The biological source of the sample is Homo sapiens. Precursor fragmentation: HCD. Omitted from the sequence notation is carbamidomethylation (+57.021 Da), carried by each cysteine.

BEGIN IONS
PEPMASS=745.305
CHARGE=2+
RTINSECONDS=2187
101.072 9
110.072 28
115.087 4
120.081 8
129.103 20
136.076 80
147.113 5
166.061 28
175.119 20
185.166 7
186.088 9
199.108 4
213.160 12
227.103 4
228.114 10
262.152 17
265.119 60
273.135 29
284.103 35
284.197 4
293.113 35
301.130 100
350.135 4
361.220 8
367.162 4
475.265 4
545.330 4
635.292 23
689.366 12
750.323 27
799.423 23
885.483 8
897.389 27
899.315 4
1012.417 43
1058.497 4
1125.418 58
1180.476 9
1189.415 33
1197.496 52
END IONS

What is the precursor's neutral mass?
1488.595 Da [(m/z − 1.00728) × 2].

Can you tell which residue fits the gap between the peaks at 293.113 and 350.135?
The peaks are 57.022 apart, matching glycine (G) with residue mass 57.021.

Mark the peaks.
136.076 immonium Y; 265.119 a2; 1197.496 y10; 1012.417 y8; 293.113 b2; 750.323 y6; 897.389 y7; 635.292 y5; 175.119 y1; 262.152 y2; 186.088 internal-GQ; 101.072 immonium Q; 1180.476 y10-NH3; 120.081 immonium F; 361.220 y3; 350.135 b3; 475.265 y4

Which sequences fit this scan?
YEGQDFDCNVSR 99%